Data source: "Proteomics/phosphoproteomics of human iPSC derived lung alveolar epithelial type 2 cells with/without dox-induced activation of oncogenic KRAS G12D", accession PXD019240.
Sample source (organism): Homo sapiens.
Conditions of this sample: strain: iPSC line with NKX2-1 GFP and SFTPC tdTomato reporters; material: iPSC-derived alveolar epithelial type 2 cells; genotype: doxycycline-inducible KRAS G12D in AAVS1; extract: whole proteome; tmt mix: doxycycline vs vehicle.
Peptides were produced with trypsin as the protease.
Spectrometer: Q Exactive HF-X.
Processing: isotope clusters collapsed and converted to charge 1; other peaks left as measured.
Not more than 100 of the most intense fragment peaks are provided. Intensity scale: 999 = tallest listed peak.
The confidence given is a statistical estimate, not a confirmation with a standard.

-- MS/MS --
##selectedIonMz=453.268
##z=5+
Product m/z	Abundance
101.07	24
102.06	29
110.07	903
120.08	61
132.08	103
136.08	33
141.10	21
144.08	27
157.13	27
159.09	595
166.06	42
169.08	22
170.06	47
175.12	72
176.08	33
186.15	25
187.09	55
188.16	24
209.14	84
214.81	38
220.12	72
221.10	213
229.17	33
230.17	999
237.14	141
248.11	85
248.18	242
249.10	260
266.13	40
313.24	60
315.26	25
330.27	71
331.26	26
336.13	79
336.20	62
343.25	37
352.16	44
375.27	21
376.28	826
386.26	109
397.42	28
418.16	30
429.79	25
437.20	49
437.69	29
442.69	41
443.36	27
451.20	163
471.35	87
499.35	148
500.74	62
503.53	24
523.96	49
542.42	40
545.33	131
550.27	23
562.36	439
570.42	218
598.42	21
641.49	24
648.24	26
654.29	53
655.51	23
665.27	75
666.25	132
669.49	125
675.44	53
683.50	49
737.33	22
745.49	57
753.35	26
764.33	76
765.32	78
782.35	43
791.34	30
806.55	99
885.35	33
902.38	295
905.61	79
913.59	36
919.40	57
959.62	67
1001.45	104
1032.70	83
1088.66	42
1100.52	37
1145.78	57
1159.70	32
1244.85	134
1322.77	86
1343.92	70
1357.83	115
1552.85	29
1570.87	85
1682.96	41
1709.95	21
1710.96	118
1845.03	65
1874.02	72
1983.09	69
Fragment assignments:
* 376.28 = y(1) +K[+229.1629]
* 562.36 = y(2) +W
* 675.44 = y(3) +L
* 1032.70 = y(4) +K[+229.1629]
* 1145.78 = y(5) +L
* 1244.85 = y(6) +V
* 1343.92 = y(7) +V
* 266.13 = b(2) +QH
* 782.35 = b(7)
* 919.40 = b(8) +H
* 545.33 = y(2)-17
* 248.11 = b(2)-18
* 249.10 = b(2)-17
* 336.13 = b(3)-17
* 665.27 = b(6)-18
* 666.25 = b(6)-17
* 764.33 = b(7)-18
* 765.32 = b(7)-17
* 902.38 = b(8)-17
* 451.20 = b(8)-18^2
* 1001.45 = b(9)-17
* 500.74 = b(9)-18^2
* 1100.52 = b(10)-17
* 550.27 = b(10)-18^2
* 1570.87 = b(12)-17
* 1682.96 = b(13)-18
* 101.07 = a(1)
* 209.14 = internal VH-28
* 237.14 = internal VH
* 336.20 = internal VHV
* 352.16 = internal DVH
* 418.16 = internal SSQD
* 443.36 = internal LK[+229.1629]-28
* 471.35 = internal LK[+229.1629]
* 570.42 = internal VLK[+229.1629]
* 669.49 = internal VVLK[+229.1629]
* 683.50 = internal VLK[+229.1629]L
* 110.07 = Imm-H
* 159.09 = Imm-W
* 230.17 = cleaved tag
Leading candidate: QHSSQDVHVVLK[+229.1629]LWK[+229.1629], probability 0.99
Chemical formula: C98[13C]8H170N26[15N]2O26; Monoisotopic mass: 2261.3050 Da; Explained intensity: 68%; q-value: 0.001; Organism: Homo sapiens